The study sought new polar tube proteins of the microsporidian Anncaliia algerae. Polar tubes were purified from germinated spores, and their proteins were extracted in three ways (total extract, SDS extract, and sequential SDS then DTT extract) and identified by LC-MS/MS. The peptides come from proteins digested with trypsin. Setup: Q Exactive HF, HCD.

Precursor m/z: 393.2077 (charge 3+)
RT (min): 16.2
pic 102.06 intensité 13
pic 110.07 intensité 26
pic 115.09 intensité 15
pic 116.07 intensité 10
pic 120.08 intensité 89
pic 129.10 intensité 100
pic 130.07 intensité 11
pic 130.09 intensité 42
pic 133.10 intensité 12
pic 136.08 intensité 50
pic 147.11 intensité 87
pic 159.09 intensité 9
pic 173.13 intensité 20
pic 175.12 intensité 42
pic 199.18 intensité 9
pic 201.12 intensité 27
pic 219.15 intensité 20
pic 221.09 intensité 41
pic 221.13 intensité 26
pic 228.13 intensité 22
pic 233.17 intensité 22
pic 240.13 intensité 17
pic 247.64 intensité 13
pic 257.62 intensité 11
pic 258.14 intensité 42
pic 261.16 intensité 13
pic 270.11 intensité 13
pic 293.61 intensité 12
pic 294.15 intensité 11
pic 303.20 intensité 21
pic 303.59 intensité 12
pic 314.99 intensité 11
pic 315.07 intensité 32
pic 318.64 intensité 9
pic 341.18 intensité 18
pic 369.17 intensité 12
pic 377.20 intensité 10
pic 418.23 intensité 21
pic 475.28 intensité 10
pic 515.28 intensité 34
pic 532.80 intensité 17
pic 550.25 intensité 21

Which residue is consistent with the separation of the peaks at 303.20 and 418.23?
A gap of 115.03 fits aspartate (D), residue mass 115.03.

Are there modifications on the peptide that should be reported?
Negative.

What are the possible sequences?
  KEYELPDGVK, secure, 99%

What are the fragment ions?
ion	m/z
Imm-E	102.06
y1-H2O	129.10
y1-NH3	130.09
Imm-Y	136.08
y1	147.11
b2-H2O	240.13
b2	258.14
internal-PDG	270.11
y3	303.20
y4	418.23
y5	515.28
b4	550.25

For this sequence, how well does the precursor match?
Taking 393.2082 as the calculated m/z, the error equals -1.2 ppm.

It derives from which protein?
Actin-2 (H312_02253, A0A059F032), residues 235 to 244.

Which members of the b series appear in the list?
b2 and b4.

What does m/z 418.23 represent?
It is y4 at m/z 418.23: the last 4 residues (DGVK), charge 1+.